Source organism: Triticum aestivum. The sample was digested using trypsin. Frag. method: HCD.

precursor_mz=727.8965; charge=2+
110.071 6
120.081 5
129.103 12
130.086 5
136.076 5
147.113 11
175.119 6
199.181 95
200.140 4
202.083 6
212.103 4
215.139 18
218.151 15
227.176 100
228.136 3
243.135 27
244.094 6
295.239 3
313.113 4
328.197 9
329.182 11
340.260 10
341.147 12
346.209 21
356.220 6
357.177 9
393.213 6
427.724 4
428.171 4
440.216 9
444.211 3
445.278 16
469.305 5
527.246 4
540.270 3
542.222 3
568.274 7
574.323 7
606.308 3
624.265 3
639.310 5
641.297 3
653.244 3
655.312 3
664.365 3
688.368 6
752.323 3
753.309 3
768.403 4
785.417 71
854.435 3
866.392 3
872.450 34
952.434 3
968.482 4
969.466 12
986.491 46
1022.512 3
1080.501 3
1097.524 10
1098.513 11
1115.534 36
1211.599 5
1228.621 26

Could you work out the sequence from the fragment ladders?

With m/z 727.8965 and charge 2+, the precursor has a neutral mass of 1453.778 Da.

y ladder, starting at 19.018 for water plus a proton, read from the C-terminus:
y1 147.113: +128.095 = K
y2 218.151: +71.038 = A
y3 346.209: +128.058 = Q
y4 445.278: +99.069 = V
y5 574.323: +129.045 = E
y6 688.368: +114.045 = N
y7 785.417: +97.049 = P
y8 872.450: +87.033 = S
y9 986.491: +114.041 = N
y10 1115.534: +129.043 = E
y11 1228.621: +113.087 = L/I
From the last y ion up to MH+: 226.16 = a gap consistent with L/I + L/I

b ladder, read from the N-terminal end, beginning with a proton (1.007):
b2 227.176: +226.169 = a gap consistent with L/I + L/I
b3 340.260: +113.084 = L/I
b4 469.305: +129.045 = E

Partial sequence: <gap 226.169>LENSPNEVQAK. Leu and Ile weigh the same, so both are written L.

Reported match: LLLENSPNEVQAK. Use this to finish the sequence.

The gap of 226.169 is LL, calculated 226.168.
Whole peptide: calculated 1453.778 Da, measured 1453.778.

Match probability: 0.99
Peaks accounted for:
227.176 → b2
199.181 → a2
785.417 → y7
986.491 → y9
1115.534 → y10
872.450 → y8
243.135 → int(LE)
1228.621 → y11
346.209 → y3
215.139 → int(LE-CO)
445.278 → y4
218.151 → y2
129.103 → y1-H2O
969.466 → y9-NH3
341.147 → int(PNE)
329.182 → y3-NH3
147.113 → y1
1098.513 → y10-NH3
1097.524 → y10-H2O
340.260 → b3
440.216 → int(PNEV)
357.177 → int(LEN)
328.197 → y3-H2O
568.274 → int(PNEVQ)
574.323 → y5
244.094 → int(EN)
202.083 → int(NS)
356.220 → int(LLE)
688.368 → y6
393.213 → y7^2
130.086 → y1-NH3
639.310 → int(PNEVQA)
1211.599 → y11-NH3
469.305 → b4
212.103 → int(PN)
200.140 → y2-H2O
968.482 → y9-H2O
427.724 → y8-H2O^2
444.211 → int(LENS)
854.435 → y8-H2O
228.136 → int(VQ)